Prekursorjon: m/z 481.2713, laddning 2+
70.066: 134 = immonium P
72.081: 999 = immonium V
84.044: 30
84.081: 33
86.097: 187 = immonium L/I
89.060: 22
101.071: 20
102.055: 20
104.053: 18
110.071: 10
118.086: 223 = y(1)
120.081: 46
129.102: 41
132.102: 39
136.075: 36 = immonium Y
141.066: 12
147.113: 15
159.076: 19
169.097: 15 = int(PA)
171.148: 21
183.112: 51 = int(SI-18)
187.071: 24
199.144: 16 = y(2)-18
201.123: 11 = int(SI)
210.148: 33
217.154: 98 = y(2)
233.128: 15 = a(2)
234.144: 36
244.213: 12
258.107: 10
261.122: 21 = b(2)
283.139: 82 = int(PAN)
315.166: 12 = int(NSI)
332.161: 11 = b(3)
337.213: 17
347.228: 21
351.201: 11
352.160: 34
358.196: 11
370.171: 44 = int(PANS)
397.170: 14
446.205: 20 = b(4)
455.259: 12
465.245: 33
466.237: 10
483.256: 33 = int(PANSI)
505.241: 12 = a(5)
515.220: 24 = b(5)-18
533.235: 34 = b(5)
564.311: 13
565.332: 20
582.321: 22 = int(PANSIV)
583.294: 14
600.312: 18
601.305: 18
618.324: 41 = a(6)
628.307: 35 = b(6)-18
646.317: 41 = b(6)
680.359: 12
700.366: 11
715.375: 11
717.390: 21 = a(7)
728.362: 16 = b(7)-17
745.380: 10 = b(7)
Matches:
* YPANSIVVV (confidence 99%)
Mods: none
Chemical formula: C45H72N10O13
Theoretical neutral mass: 960.5280 Da
Bonds covered: 7 of 8
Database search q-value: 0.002
Source protein: Membrane protein BRI3 (BRI3, O95415)
Protein positions: 67-75
Protein's organism: Homo sapiens
Measured neutral mass: 960.528 Da
Residues the ladder does not order: Y1-P2

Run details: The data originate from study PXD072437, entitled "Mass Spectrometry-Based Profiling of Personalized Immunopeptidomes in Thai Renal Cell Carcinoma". The sample was sourced from Homo sapiens. Conditions of this sample: material: kidney tumour tissue; clinical group: renal cell carcinoma; extract: HLA class I immunopeptides (W6/32 immunoprecipitation); fraction: 3. No protease was used to prepare these peptides. MS instrument: Q Exactive HF.